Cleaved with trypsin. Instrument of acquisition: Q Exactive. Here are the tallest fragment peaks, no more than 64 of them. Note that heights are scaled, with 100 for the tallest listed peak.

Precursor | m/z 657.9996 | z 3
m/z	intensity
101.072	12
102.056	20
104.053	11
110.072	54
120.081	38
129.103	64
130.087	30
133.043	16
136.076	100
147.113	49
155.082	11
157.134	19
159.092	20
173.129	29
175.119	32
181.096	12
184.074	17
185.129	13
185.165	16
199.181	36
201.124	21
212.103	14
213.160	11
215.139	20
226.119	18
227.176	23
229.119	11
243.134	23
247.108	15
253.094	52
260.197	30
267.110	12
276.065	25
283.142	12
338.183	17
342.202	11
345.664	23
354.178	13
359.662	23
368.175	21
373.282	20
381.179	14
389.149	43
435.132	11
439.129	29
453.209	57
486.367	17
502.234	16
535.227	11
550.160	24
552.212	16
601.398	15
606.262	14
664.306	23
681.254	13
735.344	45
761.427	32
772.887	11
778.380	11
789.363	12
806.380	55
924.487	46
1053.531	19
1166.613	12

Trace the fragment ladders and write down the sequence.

The 3+ precursor at m/z 657.9996 corresponds to a neutral mass of 1970.977 Da.

We read the y series from the C-terminus, starting from water plus a proton (19.018):
y1 147.113: +128.095 = K
y2 260.197: +113.084 = L/I
y3 373.282: +113.085 = L/I
y4 486.367: +113.085 = L/I
y5 601.398: +115.031 = D
y6 761.427: +160.029 = C(+57.02)
y7 924.487: +163.060 = Y
y8 1053.531: +129.044 = E
y9 1166.613: +113.082 = L/I
From: last y ion; to: whole peptide (MH+); difference: 805.37 = a gap, not read here

Reading the b ions from the N-terminus, with a proton (1.007) as the start:
b2 201.124: +200.117 = a gap that may be L/I + S, or T + V (this step gives no order)
b3 338.183: +137.059 = H
b4 453.209: +115.026 = D
b6 664.306: +211.097 = a gap that may be N + P (this step gives no order)
b7 735.344: +71.038 = A
b8 806.380: +71.036 = A

Sequence with mass gaps: [200.117 Da]HD[211.097 Da]AALEYC[Carbamidomethyl]DLLLK. L is written for L/I.

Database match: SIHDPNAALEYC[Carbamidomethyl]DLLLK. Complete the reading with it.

SI weighs 200.116, for the gap of 200.117.
PN weighs 211.096, for the gap of 211.097.
Peptide mass: 1970.977 Da (calculated).

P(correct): 99%
Marked peaks: 136.076: imm(Y); 129.103: y1-H2O; 453.209: b4; 806.380: b8; 110.072: imm(H); 253.094: internal HD; 147.113: y1; 924.487: y7; 735.344: b7; 389.149: internal C[Carbamidomethyl]DL; 199.181: internal LL-CO; 761.427: y6; 260.197: y2; 130.087: y1-NH3; 173.129: a2; 439.129: internal YC[Carbamidomethyl]D; 276.065: internal C[Carbamidomethyl]D; 227.176: internal LL; 664.306: b6; 243.134: internal LE; 359.662: b7-NH3++; 368.175: b7++; 201.124: b2; 102.056: imm(E); 373.282: y3; 215.139: internal LE-CO; 1053.531: y8; 157.134: internal AL-CO; 486.367: y4; 338.183: b3; 502.234: internal C[Carbamidomethyl]DLL; 133.043: imm(C(cam)); 552.212: internal YC[Carbamidomethyl]DL; 601.398: y5; 212.103: internal PN; 354.178: internal PNAA; 185.129: internal AL; 283.142: internal PNA; 1166.613: y9; 229.119: internal DL; 342.202: internal DLL